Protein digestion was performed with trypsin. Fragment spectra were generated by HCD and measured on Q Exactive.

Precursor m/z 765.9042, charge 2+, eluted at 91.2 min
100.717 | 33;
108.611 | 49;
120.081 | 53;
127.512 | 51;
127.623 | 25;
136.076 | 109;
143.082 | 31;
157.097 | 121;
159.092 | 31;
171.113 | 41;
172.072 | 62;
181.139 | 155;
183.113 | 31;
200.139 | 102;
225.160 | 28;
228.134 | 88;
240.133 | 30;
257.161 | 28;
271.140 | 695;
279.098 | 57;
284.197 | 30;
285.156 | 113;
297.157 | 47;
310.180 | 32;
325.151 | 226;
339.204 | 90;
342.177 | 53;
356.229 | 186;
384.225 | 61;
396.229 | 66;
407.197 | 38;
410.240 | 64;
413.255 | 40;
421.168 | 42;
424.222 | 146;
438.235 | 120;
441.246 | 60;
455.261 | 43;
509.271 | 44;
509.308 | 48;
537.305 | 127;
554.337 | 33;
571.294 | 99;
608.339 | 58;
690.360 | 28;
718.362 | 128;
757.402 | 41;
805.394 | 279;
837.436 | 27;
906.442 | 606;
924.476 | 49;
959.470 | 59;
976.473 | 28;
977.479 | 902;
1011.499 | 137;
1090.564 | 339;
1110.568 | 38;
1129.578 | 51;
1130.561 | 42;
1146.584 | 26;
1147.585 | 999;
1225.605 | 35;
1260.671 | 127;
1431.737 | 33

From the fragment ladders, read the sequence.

The precursor ion (m/z 765.9042, charge 2+) has a neutral mass of 1529.794 Da.

Here is the y series, read from the C-terminus and starting from water plus a proton (19.018):
y1 181.139: +162.121 = R(+6.02)
y2 310.180: +129.041 = E
y3 424.222: +114.042 = N
y4 571.294: +147.072 = F
y5 718.362: +147.068 = F
y6 805.394: +87.032 = S
y7 906.442: +101.048 = T
y8 977.479: +71.037 = A
y9 1090.564: +113.085 = L/I
y10 1147.585: +57.021 = G
y11 1260.671: +113.086 = L/I
y13 1431.737: +171.066 = a gap that could be G + N
From the final y ion to the whole peptide (MH+): 99.06 = V

For the b series, read from the N-terminus and start from a proton (1.007):
b? 157.097: +156.090 = a gap that could be R, or G + V
b? 271.140: +114.043 = N
b? 384.225: +113.085 = L/I
b? 441.246: +57.021 = G

Across the two ladders, b 157.097 to the complement of y 1431.737: 57.03 = G

The assignment is VGNLGLATSFFNER(+6), and calculation gives its mass as 1529.793 Da. Telling L from I takes more than these masses.

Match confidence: secure
Fragment ions: 120.081 (immonium F), 157.097 (b2), 171.113 (LG internal), 172.072 (GN internal), 181.139 (y1), 200.139 (NL-CO internal), 228.134 (NL internal), 271.140 (b3), 284.197 (LGL internal), 285.156 (GNL internal), 310.180 (y2), 342.177 (GNLG internal), 356.229 (a4), 384.225 (b4), 407.197 (y3-NH3), 413.255 (a5), 424.222 (y3), 441.246 (b5), 537.305 (b6-NH3), 571.294 (y4), 608.339 (b7-NH3), 718.362 (y5), 805.394 (y6), 906.442 (y7), 959.470 (y8-H2O), 977.479 (y8), 1090.564 (y9), 1129.578 (y10-H2O), 1130.561 (y10-NH3), 1147.585 (y10), 1260.671 (y11), 1431.737 (y13)